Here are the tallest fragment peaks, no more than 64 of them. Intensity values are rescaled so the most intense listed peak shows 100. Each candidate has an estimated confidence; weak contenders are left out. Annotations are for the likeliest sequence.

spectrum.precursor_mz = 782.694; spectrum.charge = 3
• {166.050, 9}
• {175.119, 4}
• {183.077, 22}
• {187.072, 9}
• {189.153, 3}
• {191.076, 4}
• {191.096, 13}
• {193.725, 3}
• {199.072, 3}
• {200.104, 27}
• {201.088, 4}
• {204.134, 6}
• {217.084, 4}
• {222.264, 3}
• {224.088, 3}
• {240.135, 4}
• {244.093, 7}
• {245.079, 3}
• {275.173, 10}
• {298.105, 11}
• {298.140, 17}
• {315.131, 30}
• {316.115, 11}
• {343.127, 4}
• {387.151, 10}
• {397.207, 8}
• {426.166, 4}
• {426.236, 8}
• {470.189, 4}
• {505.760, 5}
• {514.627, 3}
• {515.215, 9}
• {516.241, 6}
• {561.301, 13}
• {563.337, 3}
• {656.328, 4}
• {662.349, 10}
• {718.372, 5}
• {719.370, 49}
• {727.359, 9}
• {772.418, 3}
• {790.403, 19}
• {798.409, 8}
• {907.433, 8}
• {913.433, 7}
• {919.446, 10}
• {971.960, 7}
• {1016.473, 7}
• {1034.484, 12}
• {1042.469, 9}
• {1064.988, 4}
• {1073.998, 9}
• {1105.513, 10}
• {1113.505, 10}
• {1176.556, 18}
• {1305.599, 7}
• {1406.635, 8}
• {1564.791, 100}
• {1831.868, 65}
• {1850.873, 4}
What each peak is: b2-NH3 (183.077), int. DA (187.072), b2 (200.104), int. AE (201.088), y2 (204.134), int. DE-CO (217.084), int. QD (244.093), int. DE (245.079), y3 (275.173), b3-NH3 (298.105), int. AEP (298.140), b3 (315.131), int. DAE (316.115), int. EAAD (387.151), int. PAEK (426.236), b5 (515.215), y6 (561.301), int. PAEKTE (656.328), y7 (662.349), y8 (719.370), y9 (790.403), y19-H2O 2+ (907.433), y10 (919.446), y20-H2O 2+ (971.960), y21 2+ (1016.473), y11 (1034.484), y22-H2O 2+ (1064.988), y22 2+ (1073.998), y12 (1105.513), y13 (1176.556), y14 (1305.599), y15 (1406.635), y19 (1831.868)
Ranked matches:
1) AQDAEPAEKTEAADEAGTGTQAGK - very high, 99%
Modified residues: none
Calculated monoisotopic mass: 2345.0619 Da
Backbone bonds with an ion: 15 of 23
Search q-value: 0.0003
Protein: Preprotein translocase subunit YajC (SRIMR7_34230, A0ABY3ZA70)
Taxon: Streptomyces rimosus
Measured neutral mass: 2345.060 Da

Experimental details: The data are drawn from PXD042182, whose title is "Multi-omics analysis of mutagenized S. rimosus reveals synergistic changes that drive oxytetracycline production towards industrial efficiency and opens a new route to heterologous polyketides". Taxonomy: Streptomyces rimosus subsp. rimosus. Experimental condition: material: cells. Protease: trypsin. The spectra were recorded on Q Exactive HF. Fragments with a clear isotope pattern were recalculated as singly charged ions.